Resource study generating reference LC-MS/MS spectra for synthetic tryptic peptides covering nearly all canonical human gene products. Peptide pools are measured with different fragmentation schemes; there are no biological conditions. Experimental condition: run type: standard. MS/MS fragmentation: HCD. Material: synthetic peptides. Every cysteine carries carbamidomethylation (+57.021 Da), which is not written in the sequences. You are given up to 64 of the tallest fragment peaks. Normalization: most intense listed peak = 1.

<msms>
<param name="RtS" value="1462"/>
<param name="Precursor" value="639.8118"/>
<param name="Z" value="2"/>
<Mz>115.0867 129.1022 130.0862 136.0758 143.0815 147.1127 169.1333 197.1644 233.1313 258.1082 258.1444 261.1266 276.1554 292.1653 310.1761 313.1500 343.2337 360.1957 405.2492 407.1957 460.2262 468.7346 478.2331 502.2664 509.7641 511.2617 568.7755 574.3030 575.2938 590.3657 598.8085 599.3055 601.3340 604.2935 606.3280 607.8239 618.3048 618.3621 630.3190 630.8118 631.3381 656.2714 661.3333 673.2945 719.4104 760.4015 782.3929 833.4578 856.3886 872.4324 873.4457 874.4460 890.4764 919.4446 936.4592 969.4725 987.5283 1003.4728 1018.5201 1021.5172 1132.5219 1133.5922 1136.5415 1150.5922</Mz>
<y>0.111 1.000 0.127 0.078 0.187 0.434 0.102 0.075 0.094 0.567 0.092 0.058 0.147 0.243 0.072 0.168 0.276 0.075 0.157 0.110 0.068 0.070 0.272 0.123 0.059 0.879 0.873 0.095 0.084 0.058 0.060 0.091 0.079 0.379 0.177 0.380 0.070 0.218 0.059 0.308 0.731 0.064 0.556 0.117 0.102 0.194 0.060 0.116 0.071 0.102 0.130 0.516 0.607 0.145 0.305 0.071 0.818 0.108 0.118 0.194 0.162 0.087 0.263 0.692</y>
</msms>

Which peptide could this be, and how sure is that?
AADMGNLKAMEK
Reliability: secure

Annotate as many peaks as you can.
ion	m/z
y1-H2O	129.10
y9^2	511.26
y10^2	568.78
y8	890.48
b3	258.11
y1	147.11
y11^2	604.29
precursor-H2O^2	630.81
y4	478.23
y10	1136.54
y9	1021.52
b2	143.08
y5	606.33
b11	1132.52
y2	276.16
y8-NH3	873.45
y1-NH3	130.09
b7	673.29
y7	833.46
a2	115.09
y3	407.20
b10	1003.47
y6	719.41
b9	872.43
y2-H2O	258.14
y4-H2O	460.23
b7-NH3	656.27

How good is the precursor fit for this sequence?
Taking 639.8127 as the calculated m/z, the error equals -1.4 ppm.

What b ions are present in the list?
b2, b3, b7, b9, b10 and b11.

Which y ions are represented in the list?
y1, y2, y3, y4, y5, y6, y7, y8, y9, y10 and y11.